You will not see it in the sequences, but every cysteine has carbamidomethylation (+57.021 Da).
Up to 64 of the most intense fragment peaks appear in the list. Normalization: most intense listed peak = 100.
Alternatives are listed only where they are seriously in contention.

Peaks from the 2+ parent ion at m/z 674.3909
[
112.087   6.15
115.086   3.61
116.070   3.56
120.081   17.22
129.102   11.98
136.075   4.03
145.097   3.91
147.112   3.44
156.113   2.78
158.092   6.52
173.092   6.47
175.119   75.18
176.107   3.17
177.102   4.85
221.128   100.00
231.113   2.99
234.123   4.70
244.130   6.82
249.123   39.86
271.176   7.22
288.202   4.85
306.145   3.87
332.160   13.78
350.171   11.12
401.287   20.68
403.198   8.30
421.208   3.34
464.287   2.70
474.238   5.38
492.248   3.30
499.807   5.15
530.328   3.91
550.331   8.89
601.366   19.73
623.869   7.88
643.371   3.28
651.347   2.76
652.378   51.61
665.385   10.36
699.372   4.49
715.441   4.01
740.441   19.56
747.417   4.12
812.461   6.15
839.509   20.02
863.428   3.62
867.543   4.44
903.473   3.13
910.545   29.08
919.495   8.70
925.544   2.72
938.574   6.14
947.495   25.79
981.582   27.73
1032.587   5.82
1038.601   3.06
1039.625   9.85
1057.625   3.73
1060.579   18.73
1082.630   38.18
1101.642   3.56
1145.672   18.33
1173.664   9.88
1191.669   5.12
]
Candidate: TFTAAVRAELIR (very high)
Calculated monoisotopic mass: 1346.7670 Da | Mass error: +0.2 ppm | Intensity explained: 79% | Cleavages seen: 10 of 11 | Residues the ladder does not order: V6-R7
Peak assignments:
112.087 imm(R-NH3)
120.081 imm(F)
145.097 int TA-CO
158.092 y1-NH3
173.092 int TA
175.119 y1
221.128 a2
231.113 b2-H2O
244.130 int TAA
249.123 b2
271.176 y2-NH3
288.202 y2
332.160 b3-H2O
350.171 b3
401.287 y3
403.198 b4-H2O
421.208 b4
464.287 y8++
474.238 b5-H2O
492.248 b5
499.807 y9++
530.328 y4
550.331 y10++
601.366 y5
623.869 y11++
665.385 precursor-H2O++
740.441 y6-NH3
747.417 b7
839.509 y7-NH3
910.545 y8-NH3
919.495 a9
947.495 b9
981.582 y9-NH3
1032.587 a10
1060.579 b10
1082.630 y10-NH3
1145.672 a11
1173.664 b11

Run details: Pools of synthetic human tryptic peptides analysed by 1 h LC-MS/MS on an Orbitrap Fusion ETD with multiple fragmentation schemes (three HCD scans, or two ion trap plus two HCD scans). The sample: run type: standard. Peptides were fragmented with HCD. These are synthetic peptides, not a digest.